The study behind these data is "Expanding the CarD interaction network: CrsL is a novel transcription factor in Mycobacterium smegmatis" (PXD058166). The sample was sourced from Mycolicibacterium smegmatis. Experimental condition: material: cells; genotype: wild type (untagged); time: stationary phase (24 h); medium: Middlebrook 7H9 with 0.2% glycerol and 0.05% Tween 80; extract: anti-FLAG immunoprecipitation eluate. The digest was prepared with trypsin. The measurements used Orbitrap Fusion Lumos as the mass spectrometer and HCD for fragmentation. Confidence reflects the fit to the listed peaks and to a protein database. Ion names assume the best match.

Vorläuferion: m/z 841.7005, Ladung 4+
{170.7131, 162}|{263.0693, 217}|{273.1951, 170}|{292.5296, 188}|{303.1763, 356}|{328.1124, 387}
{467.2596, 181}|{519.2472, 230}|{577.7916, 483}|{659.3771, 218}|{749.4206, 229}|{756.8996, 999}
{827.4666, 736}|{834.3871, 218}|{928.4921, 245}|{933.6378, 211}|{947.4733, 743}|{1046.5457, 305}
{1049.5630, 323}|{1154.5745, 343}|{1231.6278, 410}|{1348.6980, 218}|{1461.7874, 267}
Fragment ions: 659.38 is y7; 827.47 is y9 +PA; 1154.57 is y12 +PDD; 577.79 is y12++; 749.42 is b7; 928.49 is b17++; 1348.70 is y26-H2O++; 273.20 is a3; 328.11 is internal PDD
Proposed sequence: TKAFTTVPPELADQLKDLQIPDDPASAIAAAR (0.60)
Precursor neutral mass: 3362.773 Da